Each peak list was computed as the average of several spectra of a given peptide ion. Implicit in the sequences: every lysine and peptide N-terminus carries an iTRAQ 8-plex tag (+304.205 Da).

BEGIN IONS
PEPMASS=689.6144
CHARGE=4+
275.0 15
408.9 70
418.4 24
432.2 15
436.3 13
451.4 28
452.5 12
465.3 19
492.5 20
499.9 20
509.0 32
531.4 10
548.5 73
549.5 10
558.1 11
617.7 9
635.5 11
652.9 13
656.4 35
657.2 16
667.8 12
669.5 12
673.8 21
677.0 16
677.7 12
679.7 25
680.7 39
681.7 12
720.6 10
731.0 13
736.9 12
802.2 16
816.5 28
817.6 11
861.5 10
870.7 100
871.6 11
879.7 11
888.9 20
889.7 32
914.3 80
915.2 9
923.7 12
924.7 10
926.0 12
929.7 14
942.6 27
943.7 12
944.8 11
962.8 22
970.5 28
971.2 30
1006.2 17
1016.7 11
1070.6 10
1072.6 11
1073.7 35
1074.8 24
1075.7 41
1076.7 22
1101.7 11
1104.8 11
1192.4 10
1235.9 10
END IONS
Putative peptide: IAQQALSPENTYGVDSGGDPK
P(correct): 90%
Runners-up: none
Formula: C105[13C]14H191N31[15N]2O41; Matched intensity: 43%; From protein: Presequence protease 1, chloroplastic/mitochondrial (PREP1, Q9LJL3); Organism: Arabidopsis thaliana; Order not shown by the fragments: A2-Q3, P8-D19
Explained peaks: 451.4 is y1; 548.5 is y2; 275.0 is y2(2+); 870.7 is y14(2+); 914.3 is y15(2+); 970.5 is y16(2+); 1006.2 is y17(2+); 418.4 is b1; 617.7 is b3; 816.5 is b5; 408.9 is b5(2+); 929.7 is b6; 1016.7 is b7; 509.0 is b7(2+); 1104.8 is b19(2+); 802.2 is b12-H2O(2+); 720.6 is y4 or b11-H2O(2+); 549.5 is y2 13C; 817.6 is b5 13C

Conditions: This one is from Arabidopsis thaliana. Fragmentation: CID. Fragment m/z values are accurate only to about 0.5.